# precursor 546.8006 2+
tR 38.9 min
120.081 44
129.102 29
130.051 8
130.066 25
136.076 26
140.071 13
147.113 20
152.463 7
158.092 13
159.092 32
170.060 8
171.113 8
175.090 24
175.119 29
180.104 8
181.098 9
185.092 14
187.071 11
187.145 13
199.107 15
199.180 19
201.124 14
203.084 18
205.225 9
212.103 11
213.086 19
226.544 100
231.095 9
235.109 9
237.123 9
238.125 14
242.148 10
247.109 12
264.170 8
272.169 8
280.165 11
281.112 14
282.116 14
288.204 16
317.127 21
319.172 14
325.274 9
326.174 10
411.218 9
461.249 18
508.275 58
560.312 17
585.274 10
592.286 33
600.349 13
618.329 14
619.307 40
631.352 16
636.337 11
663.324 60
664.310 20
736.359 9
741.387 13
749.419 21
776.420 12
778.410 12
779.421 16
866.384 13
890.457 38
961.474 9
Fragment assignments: y4+ (508.28), y5-NH3+ (619.31), y1-H2O+ (129.10), Imm-Y (136.08), y6+ (749.42), y1+ (147.11), b2-H2O+ (213.09), y5-H2O+ (618.33), y5+ (636.34), b3-H2O+ (326.17), y3+ (411.22), b2+ (231.10)
Sequence: ETLLQPTYK, confident
Modifications: none; Calculated mass: 1091.5863 Da; Source protein: Uncharacterized protein (FOMPIDRAFT_97285, S8ECV4); Position in protein: 2065-2073; Neutral mass: 1091.587 Da
Probably co-isolated: MANLAC[Carbamidomethyl]IGSR (2+, m/z 546.77): y1+ (175.12), b2+ (203.08), b3+ (317.13), y3+ (319.17), y5+ (592.29), y6+ (663.32)

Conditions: The sample material stems from Fomitopsis pinicola. Digestion of the proteins employed trypsin. MS used: Orbitrap Exploris 480.